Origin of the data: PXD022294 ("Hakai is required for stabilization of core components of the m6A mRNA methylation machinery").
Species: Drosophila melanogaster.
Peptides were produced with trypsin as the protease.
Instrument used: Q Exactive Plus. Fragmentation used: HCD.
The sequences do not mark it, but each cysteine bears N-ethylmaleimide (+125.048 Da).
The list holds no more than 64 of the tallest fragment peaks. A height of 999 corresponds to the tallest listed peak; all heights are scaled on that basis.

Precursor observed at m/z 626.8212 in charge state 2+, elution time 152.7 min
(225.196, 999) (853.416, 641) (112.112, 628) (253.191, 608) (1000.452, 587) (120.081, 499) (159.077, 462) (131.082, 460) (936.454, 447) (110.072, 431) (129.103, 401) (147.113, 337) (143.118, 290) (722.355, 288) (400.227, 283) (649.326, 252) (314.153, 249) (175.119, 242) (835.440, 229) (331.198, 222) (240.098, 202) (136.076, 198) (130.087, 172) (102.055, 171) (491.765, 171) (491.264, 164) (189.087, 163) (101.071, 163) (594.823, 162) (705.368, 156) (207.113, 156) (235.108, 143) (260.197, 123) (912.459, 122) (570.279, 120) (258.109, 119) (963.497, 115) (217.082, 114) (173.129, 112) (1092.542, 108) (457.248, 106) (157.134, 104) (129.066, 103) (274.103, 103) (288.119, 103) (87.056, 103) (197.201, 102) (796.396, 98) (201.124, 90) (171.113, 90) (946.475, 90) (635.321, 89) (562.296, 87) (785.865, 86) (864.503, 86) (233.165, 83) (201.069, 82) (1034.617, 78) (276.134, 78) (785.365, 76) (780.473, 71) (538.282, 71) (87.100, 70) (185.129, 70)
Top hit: [Delta:H(2)C(2)]-ILM[Oxidation]GFSTQASR 0.60
Observed mass: 1251.628 Da
Fragment ions: 101.071 -> imm(Q), 112.112 -> a1, 120.081 -> imm(F), 175.119 -> y1, 225.196 -> a2, 253.191 -> b2, 400.227 -> b3, 457.248 -> b4, 562.296 -> y5, 594.823 -> precursor-64^2, 649.326 -> y6, 796.396 -> y7, 853.416 -> y8, 936.454 -> y9-64, 1000.452 -> y9